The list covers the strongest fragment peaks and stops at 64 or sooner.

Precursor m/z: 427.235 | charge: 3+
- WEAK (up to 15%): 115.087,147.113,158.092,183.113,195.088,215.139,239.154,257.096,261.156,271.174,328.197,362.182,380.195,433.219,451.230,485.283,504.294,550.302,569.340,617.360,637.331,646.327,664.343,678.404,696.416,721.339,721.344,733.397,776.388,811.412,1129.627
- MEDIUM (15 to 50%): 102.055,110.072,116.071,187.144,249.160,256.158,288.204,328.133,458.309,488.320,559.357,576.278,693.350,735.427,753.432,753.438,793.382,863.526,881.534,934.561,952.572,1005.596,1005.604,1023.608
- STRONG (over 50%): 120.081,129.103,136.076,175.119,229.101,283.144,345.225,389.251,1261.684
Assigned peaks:
229.101 a2
345.225 y3
175.119 y1
559.357 y5
458.309 y4
735.427 y7-H2O
187.144 internal TI-CO
1023.608 y10
693.350 a7
881.534 y8
110.072 immonium H
934.561 y9-H2O
753.438 y7
952.572 y9
863.526 y8-H2O
328.133 b3
1005.596 y10-H2O
678.404 y6-H2O
215.139 internal TI
696.416 y6
721.344 b7
271.174 y5-H2O++
195.088 internal GH
328.197 y3-NH3
158.092 y1-NH3
257.096 b2
Rank 1: C[Pyro-carbamidomethyl]LAAKGHTIAVR
Assignment confidence: 0.75
Other candidates: none found

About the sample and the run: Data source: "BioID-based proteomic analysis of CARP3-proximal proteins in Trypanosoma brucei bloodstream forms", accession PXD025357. Derived from Trypanosoma brucei. Conditions of this sample: material: cells; time: bloodstream form. Digest: trypsin. Spectra from Q Exactive. Peaks come from MaxQuant's processed lists, in which most multiply charged fragments are given as 1+.